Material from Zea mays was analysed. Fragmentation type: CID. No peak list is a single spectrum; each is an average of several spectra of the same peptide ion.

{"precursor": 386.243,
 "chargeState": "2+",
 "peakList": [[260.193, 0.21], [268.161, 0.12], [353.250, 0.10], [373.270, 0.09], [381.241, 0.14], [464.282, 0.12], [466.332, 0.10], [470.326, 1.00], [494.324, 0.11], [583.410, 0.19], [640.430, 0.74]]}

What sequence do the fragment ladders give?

Converting the precursor at m/z 386.243 (2+) to neutral mass gives 770.471 Da.

y series, read from the C-terminus, beginning at water plus a proton (19.018):
y2 260.193: +241.175 = perhaps K + L/I (order unknown)
y3 373.270: +113.077 = L/I
y4 470.326: +97.056 = P
y5 583.410: +113.084 = L/I
y6 640.430: +57.020 = G
Subtract the last y ion from the whole peptide (MH+): 131.05 = M

Combined: MGLPL(241.175 Da). These steps give only the mass of each gap. I and L are not distinguished.

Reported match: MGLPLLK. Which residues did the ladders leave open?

LK weighs 241.179, for the gap of 241.175.
The whole peptide comes to 770.472 Da, against 770.471 measured.

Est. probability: 99%
Ions assigned: 260.193 -> y2 | 268.161 -> int GLP | 373.270 -> y3 | 381.241 -> int GLPL | 470.326 -> y4 | 583.410 -> y5 | 640.430 -> y6